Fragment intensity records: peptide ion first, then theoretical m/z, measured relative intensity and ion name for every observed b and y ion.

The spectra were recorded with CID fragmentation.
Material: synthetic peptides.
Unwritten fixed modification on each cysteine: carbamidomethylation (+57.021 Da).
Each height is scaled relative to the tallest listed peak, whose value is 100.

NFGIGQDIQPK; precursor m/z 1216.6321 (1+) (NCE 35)
• 372.224:3 "y3"
• 432.224:4 "b4"
• 485.308:33 "y4"
• 489.246:2 "b5"
• 600.335:23 "y5"
• 617.304:7 "b6"
• 728.394:4 "y6"
• 732.331:16 "b7"
• 785.415:33 "y7"
• 845.415:23 "b8"
• 898.499:10 "y8"
• 955.521:100 "y9"
• 973.474:59 "b9"
• 1070.526:6 "b10"
• 1102.589:25 "y10"

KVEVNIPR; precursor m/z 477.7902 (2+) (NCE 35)
• 175.119:2 "y1"
• 228.171:6 "b2"
• 228.644:2 "b4^2"
• 272.172:12 "y2"
• 357.213:4 "b3"
• 385.256:5 "y3"
• 413.743:1 "y7^2"
• 456.282:4 "b4"
• 499.299:18 "y4"
• 598.367:26 "y5"
• 683.409:7 "b6"
• 727.410:100 "y6"
• 826.478:72 "y7"

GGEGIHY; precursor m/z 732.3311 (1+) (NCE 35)
• 301.114:17 "b4"
• 319.140:61 "y2"
• 414.198:1 "b5"
• 432.224:2 "y3"
• 489.246:18 "y4"
• 551.257:100 "b6"
• 618.288:4 "y5"
• 675.310:1 "y6"